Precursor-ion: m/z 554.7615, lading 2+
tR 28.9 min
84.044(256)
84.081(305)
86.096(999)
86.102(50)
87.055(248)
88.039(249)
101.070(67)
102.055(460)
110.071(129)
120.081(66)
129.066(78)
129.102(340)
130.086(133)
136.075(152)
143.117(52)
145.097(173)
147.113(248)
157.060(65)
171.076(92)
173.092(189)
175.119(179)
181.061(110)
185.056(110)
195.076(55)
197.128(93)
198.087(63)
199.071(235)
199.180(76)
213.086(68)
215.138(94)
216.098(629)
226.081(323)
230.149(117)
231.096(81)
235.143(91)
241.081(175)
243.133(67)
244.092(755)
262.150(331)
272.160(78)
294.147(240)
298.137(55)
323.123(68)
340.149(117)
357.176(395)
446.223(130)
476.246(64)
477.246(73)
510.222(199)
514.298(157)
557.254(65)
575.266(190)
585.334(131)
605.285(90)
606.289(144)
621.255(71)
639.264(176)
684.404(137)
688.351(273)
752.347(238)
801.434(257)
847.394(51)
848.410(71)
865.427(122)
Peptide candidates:
1. NELLESEM(+15.99)K (secure)
Chemical formula: C45H77N11O19S
Calculated monoisotopic mass: 1107.5118 Da
Intensity explained: 64%
Bond coverage: 6 of 8
Matched peaks:
147.113: y1 +K
294.147: y2 +M(+15.99)
510.222: y4 +SE
639.264: y5 +E
752.347: y6 +L
865.427: y7 +L
244.092: b2 +NE
357.176: b3 +L
129.102: y1-H2O
130.086: y1-NH3
230.149: y2-CH4SO
446.223: y4-CH4SO
575.266: y5-CH4SO
621.255: y5-H2O
688.351: y6-CH4SO
801.434: y7-CH4SO
848.410: y7-NH3
226.081: b2-H2O
340.149: b3-NH3
87.055: a1
216.098: a2
215.138: internal EL-CO
243.133: internal EL
84.044: E-H2O immonium
84.081: K-NH3 immonium
86.096: L/I immonium
102.055: E immonium

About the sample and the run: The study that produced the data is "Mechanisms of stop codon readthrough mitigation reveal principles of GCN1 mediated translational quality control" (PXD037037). The study covers Caenorhabditis elegans and Homo sapiens. enzyme=trypsin. Instrument: Q Exactive HF; fragmentation: HCD.